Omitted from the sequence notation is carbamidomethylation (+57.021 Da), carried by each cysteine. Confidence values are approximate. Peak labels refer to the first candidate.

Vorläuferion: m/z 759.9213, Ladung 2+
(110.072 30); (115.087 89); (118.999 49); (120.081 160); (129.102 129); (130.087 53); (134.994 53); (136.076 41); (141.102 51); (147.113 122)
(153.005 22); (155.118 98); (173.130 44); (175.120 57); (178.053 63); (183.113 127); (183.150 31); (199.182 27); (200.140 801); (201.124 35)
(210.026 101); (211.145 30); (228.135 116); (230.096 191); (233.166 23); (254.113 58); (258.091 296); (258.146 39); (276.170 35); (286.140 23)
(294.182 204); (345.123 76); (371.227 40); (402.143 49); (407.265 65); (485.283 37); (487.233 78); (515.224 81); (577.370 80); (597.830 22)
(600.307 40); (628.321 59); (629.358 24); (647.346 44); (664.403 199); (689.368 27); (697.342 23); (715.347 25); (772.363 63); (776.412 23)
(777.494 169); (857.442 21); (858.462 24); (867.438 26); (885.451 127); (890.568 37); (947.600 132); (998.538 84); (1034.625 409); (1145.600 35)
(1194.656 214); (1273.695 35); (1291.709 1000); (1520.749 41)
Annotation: y12 1291.71 | a2 200.14 | y10 1034.63 | internal-PC 258.09 | y11 1194.66 | y2 294.18 | y6 664.40 | internal-PC-CO 230.10 | y7 777.49 | F immonium 120.08 | y9 947.60 | y1-H2O 129.10 | internal-LS-H2O 183.11 | y1 147.11 | b2 228.14 | y5 577.37 | internal-PCS 345.12 | y3 407.27 | y1-NH3 130.09 | internal-PCSG 402.14 | internal-LS-CO 173.13 | internal-SGLL 371.23 | internal-SGL 258.15 | y8 890.57 | internal-LS 201.12 | y12-H2O 1273.70 | y2-H2O 276.17 | internal-IP-CO 183.15 | internal-IP 211.15 | y11++ 597.83
Peptide candidates:
1. NIPCSGLLSGLIFK (confidence 99%)
Mods: only the fixed ones
Molecular formula: C69H115N17O19S
Error: +0.3 ppm
Bond coverage: 11 of 13
Precursor neutral mass: 1517.828 Da

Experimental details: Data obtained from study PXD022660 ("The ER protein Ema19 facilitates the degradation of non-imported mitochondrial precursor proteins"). The study covers Chlamydomonas reinhardtii and Saccharomyces cerevisiae. The sample: material: cell lysate; medium: full medium with 2% glucose; extract: GFP-Trap co-immunoprecipitation, on-bead tryptic digest. The proteins underwent trypsin digestion. Analysis was carried out on Q Exactive HF. Where isotope peaks gave a fragment's charge, it was converted to its singly charged m/z.